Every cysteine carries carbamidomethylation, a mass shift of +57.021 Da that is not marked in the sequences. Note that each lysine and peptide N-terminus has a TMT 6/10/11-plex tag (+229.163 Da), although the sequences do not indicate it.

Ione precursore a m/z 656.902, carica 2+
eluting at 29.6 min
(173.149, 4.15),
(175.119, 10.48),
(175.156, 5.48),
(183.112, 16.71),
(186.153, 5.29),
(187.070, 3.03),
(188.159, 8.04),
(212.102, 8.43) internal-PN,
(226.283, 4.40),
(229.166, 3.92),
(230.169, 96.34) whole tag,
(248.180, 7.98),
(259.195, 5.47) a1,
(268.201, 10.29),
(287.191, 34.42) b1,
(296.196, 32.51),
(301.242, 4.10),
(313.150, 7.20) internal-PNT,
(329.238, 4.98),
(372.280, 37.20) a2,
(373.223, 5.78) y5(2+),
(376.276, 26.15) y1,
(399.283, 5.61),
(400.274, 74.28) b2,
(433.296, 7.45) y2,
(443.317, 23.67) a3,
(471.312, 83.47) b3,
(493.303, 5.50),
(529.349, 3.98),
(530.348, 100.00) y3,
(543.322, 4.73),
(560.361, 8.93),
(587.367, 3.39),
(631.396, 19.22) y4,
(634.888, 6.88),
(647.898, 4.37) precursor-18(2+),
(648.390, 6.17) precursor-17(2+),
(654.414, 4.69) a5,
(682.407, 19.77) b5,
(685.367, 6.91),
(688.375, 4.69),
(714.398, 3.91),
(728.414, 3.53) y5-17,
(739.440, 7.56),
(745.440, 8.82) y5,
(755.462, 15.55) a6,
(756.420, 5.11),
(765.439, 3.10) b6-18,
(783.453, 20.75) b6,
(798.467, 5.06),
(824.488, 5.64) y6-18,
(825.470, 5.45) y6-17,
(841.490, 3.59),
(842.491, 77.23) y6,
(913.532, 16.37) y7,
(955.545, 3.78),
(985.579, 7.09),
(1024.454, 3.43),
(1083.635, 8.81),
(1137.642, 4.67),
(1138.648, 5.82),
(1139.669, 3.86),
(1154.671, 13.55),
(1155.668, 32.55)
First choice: GLAPNTPGK (confident)
Mods: only the fixed ones | Calculated mass: 1311.7916 Da | Bonds covered: 8 of 8 | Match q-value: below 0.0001 | Species: Homo sapiens | Stretches of unproven order: none

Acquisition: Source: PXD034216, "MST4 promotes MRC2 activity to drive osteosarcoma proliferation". Biological source: Homo sapiens. Cell pellets lysed in SDT buffer, FASP trypsin digestion, TMT 6-plex labelling, high-pH reverse-phase fractionation, nanoLC C18 separation, Orbitrap data-dependent top10 HCD acquisition in positive mode. The sample: strain: SaOS-2; material: osteosarcoma cells; tmt mix: MST4 overexpression and empty vector control, three replicates each. Cleaved with trypsin. How were the spectra acquired? On Orbitrap Fusion, using HCD.